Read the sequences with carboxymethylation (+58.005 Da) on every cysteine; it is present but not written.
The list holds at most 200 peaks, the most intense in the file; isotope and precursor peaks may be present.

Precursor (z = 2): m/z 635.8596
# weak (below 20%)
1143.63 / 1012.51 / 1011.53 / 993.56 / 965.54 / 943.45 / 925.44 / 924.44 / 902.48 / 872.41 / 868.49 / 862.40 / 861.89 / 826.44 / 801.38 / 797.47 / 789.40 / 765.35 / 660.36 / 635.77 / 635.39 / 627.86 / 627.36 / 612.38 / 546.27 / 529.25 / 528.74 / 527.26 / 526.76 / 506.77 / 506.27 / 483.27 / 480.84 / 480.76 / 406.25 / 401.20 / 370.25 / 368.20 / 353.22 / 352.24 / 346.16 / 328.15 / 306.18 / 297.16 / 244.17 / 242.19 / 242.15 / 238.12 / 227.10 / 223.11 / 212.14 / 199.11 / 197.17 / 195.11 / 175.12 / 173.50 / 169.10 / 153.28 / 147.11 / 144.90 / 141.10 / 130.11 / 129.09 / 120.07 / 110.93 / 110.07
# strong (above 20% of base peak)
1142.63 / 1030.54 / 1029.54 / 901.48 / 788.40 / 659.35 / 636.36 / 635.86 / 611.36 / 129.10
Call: KLQLELNQER
Confidence: almost certain
Modified residues: none; Chemical formula: C54H95N17O18; Theoretical neutral mass: 1269.7041 Da; Intensity explained: 61%; Bonds covered: 7 of 9; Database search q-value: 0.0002; Protein match: Rho-associated protein kinase 1 (ROCK1, Q13464); Protein positions: 1036-1045; Taxon: Homo sapiens; Measured neutral mass: 1269.705 Da
Assignments: y1 175.12; internal LQ 242.15; b2 242.19; b3-H2O 352.24; b3-NH3 353.22; b3 370.25; y8-H2O++ 506.27; y8-H2O++ isotope 506.77; y4 546.27; b5 612.38; p-NH3++ 627.36; p-NH3++ isotope 627.86; p++ 635.86; p++ isotope 636.36; y5 659.35; y5 isotope 660.36; y6 788.40; y6 isotope 789.40; y7 901.48; y7 isotope 902.48; y8-H2O 1011.53; y8-NH3 1012.51; y8 1029.54; y8 isotope 1030.54; y9 1142.63; y9 isotope 1143.63

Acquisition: Organism: Homo sapiens. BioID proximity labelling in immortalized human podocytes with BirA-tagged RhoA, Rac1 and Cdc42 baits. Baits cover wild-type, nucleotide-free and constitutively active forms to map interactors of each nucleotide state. Sample conditions: material: immortalized podocytes, streptavidin pulldown; treatment: BioID bait Rac1; genotype: wild type. The proteins were cleaved with trypsin. Run on Orbitrap Fusion.